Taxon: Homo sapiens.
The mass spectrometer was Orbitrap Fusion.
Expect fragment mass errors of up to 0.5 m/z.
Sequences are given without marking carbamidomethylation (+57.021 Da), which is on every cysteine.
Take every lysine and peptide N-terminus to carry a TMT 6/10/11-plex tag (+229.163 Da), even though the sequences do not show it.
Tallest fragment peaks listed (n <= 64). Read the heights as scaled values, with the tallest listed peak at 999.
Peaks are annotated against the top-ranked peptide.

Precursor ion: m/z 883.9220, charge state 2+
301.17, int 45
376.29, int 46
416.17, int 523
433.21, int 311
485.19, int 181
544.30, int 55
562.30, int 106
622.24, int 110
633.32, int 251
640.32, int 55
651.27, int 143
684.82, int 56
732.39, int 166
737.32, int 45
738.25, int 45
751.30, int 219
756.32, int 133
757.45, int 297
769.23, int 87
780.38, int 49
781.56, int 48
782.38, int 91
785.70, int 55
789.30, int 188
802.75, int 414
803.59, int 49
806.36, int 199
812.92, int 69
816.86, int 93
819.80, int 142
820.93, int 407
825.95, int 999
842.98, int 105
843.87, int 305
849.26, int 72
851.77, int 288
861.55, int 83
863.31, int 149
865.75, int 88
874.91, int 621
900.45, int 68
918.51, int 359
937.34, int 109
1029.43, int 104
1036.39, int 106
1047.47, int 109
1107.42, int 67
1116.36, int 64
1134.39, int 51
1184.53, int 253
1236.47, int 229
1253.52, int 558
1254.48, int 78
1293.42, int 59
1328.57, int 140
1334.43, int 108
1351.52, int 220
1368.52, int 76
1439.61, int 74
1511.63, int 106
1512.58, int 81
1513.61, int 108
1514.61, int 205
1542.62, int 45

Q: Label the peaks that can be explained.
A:
- 376.29: y1
- 433.21: y2
- 562.30: y3
- 633.32: y4
- 732.39: y5
- 861.55: y6
- 918.51: y7
- 1047.47: y8
- 1184.53: y9
- 1351.52: y10
- 301.17: b1
- 416.17: b2
- 849.26: b5
- 1134.39: b8
- 1334.43: b10
- 544.30: y3-H2O
- 900.45: y7-H2O
- 1029.43: y8-H2O
- 1253.52: y10-H3PO4
- 1368.52: y11-H3PO4
- 684.82: y11-H3PO4^2
- 485.19: b3-H3PO4
- 622.24: b4-H3PO4
- 751.30: b5-H3PO4
- 937.34: b7-H3PO4
- 1036.39: b8-H3PO4
- 1116.36: b8-H2O
- 1107.42: b9-H3PO4
- 1236.47: b10-H3PO4
- 1293.42: b11-H3PO4
- 874.91: p-H2O^2
- 1254.48: y10-H3PO4+i

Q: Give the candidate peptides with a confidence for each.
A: ADS(ph)HEGEVAEGK
Estimated probability: 99%